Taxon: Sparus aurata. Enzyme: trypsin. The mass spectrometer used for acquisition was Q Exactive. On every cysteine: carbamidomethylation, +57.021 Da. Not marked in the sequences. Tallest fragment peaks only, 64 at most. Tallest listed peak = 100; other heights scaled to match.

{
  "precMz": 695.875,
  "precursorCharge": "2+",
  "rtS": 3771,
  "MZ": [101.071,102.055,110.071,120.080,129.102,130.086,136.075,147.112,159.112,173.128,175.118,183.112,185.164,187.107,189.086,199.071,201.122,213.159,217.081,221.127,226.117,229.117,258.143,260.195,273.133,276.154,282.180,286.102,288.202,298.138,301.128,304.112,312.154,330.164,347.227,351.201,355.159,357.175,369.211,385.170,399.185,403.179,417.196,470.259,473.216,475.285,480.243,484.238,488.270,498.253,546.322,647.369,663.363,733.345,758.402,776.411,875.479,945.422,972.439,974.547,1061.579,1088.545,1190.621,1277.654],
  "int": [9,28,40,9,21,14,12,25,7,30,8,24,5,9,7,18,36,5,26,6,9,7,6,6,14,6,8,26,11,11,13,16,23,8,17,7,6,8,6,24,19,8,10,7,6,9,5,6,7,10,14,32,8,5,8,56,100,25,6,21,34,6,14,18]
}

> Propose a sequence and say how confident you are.
ISESVVETAQSIK (near certain)

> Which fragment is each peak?
| m/z | ion |
|---|---|
| 101.071 | Imm-Q |
| 102.055 | Imm-E |
| 129.102 | y1-H2O |
| 130.086 | y1-NH3 |
| 147.112 | y1 |
| 159.112 | SV-CO internal |
| 173.128 | a2 |
| 183.112 | b2-H2O |
| 187.107 | SV internal |
| 189.086 | SE-CO internal |
| 199.071 | SE-H2O internal |
| 201.122 | b2 |
| 217.081 | SE internal |
| 229.117 | VE internal |
| 260.195 | y2 |
| 286.102 | SES-H2O internal |
| 304.112 | SES internal |
| 312.154 | b3-H2O |
| 330.164 | b3 |
| 347.227 | y3 |
| 399.185 | b4-H2O |
| 403.179 | SESV internal |
| 417.196 | b4 |
| 475.285 | y4 |
| 498.253 | b5-H2O |
| 546.322 | y5 |
| 647.369 | y6 |
| 758.402 | y7-H2O |
| 776.411 | y7 |
| 875.479 | y8 |
| 974.547 | y9 |
| 1061.579 | y10 |
| 1190.621 | y11 |
| 1277.654 | y12 |

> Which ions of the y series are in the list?
y1, y2, y3, y4, y5, y6, y7, y8, y9, y10, y11 and y12.

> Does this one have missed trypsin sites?
Zero.

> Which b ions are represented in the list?
b2, b3 and b4.